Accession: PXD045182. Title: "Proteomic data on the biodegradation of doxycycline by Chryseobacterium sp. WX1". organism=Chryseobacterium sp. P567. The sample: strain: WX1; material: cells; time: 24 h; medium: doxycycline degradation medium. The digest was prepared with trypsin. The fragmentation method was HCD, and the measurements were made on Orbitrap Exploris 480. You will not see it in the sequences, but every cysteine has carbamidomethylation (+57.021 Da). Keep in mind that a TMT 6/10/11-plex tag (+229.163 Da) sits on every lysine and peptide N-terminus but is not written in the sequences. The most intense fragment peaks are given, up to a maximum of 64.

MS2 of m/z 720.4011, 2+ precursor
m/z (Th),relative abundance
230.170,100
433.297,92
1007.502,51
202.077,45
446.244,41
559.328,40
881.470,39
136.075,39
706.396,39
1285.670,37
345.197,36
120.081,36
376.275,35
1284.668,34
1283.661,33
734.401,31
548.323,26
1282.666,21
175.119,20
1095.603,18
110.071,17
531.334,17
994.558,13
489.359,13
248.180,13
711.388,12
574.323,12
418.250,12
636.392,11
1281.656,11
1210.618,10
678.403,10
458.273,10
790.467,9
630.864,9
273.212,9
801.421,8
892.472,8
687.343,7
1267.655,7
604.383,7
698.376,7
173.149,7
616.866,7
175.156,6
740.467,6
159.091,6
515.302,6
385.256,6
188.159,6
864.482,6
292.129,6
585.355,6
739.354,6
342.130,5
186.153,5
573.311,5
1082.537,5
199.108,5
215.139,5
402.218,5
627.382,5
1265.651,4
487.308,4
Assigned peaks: 376.275 y1 +K; 433.297 y2 +G; 548.323 y3 +D; 734.401 y4 +W; 881.470 y5 +F; 994.558 y6 +I; 1095.603 y7 +T; 345.197 b1 +D; 446.244 b2 +T; 559.328 b3 +I; 706.396 b4 +F; 892.472 b5 +W; 1007.502 b6 +D; 418.250 a2; 531.334 a3; 678.403 a4; 864.482 a5; 711.388 precursor-H2O²⁺; 215.139 TI internal; 120.081 F immonium; 159.091 W immonium; 230.170 tag ion
Shortlist:
1) DTIFWDGK (high)
Modified residues: only the fixed ones
Precursor mass error: +1.0 ppm
Share of listed intensity explained: 58%
Bond coverage: 7 of 7
From protein: Phosphoenolpyruvate carboxykinase (ATP) (pckA, A0A1Z3W7W2)
Neutral mass: 1438.788 Da